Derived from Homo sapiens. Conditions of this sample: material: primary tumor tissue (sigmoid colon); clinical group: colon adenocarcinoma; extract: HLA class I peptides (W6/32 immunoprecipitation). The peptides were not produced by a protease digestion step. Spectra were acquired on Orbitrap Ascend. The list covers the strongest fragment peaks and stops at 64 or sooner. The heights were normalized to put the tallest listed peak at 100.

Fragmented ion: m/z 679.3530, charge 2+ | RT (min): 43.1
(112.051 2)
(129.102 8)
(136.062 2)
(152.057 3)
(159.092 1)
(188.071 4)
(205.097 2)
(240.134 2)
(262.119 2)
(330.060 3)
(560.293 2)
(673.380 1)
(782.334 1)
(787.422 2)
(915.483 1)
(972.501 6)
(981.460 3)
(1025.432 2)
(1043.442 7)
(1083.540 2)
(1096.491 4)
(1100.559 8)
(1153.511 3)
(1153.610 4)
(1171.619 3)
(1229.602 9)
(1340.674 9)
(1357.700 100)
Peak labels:
immonium W	159.09
y1	205.10
b2-H2O	240.13
y4	560.29
y5	673.38
y6	787.42
y7	915.48
y8	972.50
y9-NH3	1083.54
y9	1100.56
b10	1153.61
y10	1229.60
precursor	1357.70
Ranking:
  KEQGQNLARQW, 0.99
Modifications: none
Monoisotopic mass: 1356.6898 Da
Mass error: +1.2 ppm
Intensity explained: 72%
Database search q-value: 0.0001
Precursor neutral mass: 1356.691 Da
Order not fixed by the main ion series: A8-Q10